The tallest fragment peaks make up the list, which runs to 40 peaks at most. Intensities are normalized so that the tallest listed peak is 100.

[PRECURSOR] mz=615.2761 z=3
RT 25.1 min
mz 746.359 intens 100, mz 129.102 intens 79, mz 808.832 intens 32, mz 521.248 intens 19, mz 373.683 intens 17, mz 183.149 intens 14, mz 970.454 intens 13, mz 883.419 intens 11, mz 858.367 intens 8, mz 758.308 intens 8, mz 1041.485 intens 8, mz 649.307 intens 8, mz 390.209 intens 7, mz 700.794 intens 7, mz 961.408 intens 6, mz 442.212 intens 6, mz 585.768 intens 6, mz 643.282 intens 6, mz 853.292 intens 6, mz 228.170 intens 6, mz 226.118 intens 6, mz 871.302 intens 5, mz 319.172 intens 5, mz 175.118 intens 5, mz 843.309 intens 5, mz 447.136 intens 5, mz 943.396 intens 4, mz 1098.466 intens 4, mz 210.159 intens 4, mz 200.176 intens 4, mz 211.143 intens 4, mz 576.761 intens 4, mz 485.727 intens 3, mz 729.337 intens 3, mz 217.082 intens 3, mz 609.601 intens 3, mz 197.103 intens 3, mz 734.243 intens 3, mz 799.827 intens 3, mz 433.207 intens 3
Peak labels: y1 +R = 175.118; y3 +GS = 319.172; y4 +A = 390.209; y5 +M = 521.248; y6 +Q = 649.307; y7 +P = 746.359; y7²⁺ = 373.683; y8 +H = 883.419; y8²⁺ = 442.212; y9 +S = 970.454; y9²⁺ = 485.727; y10 +A = 1041.485; y11²⁺ +E = 585.768; y12²⁺ +D = 643.282; y13²⁺ +D = 700.794; y14²⁺ +D = 758.308; y15²⁺ +T = 808.832; y16²⁺ +V = 858.367; b2 +KV = 228.170; b9 = 961.408; b10 +H = 1098.466; y7-NH3 = 729.337; y8-H2O²⁺ = 433.207; y11-H2O²⁺ = 576.761; y15-H2O²⁺ = 799.827; b2-H2O = 210.159; b2-NH3 = 211.143; b9-H2O = 943.396; a2 = 200.176; precursor-NH3³⁺ = 609.601; internal TD = 217.082; internal PQ = 226.118; internal TDDD = 447.136
Assignment: KVTDDDEASHPQMAGSR
Est. probability: 99%
Chemical formula: C73H118N24O30S; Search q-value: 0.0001; Protein: Uncharacterized protein (AXG93_593s1040, A0A176WP54); Organism: Marchantia polymorpha; Precursor neutral mass: 1842.806 Da

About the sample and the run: Sample source (organism): Marchantia polymorpha. Digestion enzyme: trypsin. Fragmentation by HCD; spectra measured on Orbitrap Exploris 480.